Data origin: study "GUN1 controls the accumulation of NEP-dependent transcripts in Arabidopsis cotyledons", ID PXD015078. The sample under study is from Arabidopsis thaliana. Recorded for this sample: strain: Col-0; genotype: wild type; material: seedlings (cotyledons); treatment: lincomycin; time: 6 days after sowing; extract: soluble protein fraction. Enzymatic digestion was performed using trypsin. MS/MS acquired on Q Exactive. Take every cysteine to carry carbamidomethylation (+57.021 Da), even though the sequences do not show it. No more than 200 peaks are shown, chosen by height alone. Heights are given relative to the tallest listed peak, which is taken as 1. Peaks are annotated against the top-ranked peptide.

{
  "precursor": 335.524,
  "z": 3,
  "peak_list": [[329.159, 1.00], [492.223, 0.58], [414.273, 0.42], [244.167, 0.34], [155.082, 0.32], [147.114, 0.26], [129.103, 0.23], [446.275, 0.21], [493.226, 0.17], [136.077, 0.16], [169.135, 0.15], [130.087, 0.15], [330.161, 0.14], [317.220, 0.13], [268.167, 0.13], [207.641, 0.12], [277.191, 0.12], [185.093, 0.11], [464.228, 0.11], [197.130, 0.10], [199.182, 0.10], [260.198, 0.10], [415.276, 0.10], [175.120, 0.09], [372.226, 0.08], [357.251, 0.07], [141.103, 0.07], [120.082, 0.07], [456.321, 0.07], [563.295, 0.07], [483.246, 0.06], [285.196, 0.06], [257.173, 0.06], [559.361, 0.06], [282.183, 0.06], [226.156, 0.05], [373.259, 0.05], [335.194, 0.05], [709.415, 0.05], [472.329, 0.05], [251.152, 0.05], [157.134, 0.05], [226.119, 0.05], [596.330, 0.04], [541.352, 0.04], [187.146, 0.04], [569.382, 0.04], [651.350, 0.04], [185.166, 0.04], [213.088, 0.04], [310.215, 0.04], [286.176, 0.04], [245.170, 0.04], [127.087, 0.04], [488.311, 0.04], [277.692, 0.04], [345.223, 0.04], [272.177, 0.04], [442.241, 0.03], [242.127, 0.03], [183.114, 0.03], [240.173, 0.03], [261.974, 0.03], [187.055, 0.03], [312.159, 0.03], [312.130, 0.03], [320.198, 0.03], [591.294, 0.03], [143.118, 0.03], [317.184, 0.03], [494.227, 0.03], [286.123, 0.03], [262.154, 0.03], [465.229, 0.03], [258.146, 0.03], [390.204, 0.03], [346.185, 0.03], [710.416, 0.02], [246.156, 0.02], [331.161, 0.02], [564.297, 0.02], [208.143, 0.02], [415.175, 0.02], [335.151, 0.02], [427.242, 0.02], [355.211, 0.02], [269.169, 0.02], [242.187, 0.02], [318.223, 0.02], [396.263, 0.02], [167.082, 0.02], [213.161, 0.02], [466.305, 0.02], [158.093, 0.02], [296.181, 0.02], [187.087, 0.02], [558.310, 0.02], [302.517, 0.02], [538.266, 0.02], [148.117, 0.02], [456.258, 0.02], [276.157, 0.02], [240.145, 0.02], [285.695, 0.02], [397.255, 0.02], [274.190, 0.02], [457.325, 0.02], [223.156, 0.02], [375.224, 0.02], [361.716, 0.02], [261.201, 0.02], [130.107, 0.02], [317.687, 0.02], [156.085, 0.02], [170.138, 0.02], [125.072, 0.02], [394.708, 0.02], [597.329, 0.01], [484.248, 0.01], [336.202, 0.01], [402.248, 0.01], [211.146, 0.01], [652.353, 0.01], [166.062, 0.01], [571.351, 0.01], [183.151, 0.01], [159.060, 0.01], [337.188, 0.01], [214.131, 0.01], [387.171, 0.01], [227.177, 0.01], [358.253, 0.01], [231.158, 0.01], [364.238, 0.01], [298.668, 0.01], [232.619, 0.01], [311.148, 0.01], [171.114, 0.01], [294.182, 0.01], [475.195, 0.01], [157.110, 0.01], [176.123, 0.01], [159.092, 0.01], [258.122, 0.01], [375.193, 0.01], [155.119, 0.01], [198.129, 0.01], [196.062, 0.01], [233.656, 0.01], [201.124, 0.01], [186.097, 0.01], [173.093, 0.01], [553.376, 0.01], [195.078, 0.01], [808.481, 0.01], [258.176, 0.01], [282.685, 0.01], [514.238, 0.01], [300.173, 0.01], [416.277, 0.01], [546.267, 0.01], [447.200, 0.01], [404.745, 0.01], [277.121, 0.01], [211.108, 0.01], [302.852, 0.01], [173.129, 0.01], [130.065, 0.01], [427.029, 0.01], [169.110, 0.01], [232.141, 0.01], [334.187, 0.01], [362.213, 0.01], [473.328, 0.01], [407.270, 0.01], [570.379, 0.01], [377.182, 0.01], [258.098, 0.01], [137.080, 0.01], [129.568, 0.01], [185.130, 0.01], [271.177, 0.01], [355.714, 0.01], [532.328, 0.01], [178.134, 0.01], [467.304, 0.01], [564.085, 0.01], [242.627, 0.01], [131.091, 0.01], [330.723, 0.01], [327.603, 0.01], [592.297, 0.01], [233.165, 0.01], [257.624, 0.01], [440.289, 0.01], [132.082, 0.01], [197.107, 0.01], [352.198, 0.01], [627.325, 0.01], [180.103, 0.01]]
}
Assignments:
129.10  y1-H2O
130.09  y1-NH3
131.09  y1-NH3 13C
136.08  imm Y
137.08  imm Y 13C
147.11  y1
148.12  y1 13C
197.11  b2-NH3
207.64  y4(2+)
208.14  y4(2+) 13C
214.13  b2
242.19  y2-H2O
257.17  y5(2+)
260.20  y2
261.20  y2 13C
268.17  internal PGL
269.17  internal PGL 13C
311.15  b3-H2O
312.13  b3-NH3
317.22  y3
318.22  y3 13C
329.16  b3
330.16  b3 13C
331.16  b3 13C2
396.26  y4-H2O
414.27  y4
415.28  y4 13C
416.28  y4 13C2
464.23  a4
465.23  a4 13C
475.20  b4-NH3
492.22  b4
493.23  b4 13C
494.23  b4 13C2
563.30  a5
564.30  a5 13C
591.29  b5
592.30  b5 13C
Peptide call: RGDYVPGLK
Est. probability: 0.99
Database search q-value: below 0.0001; Order not fixed by the main ion series: R1-G2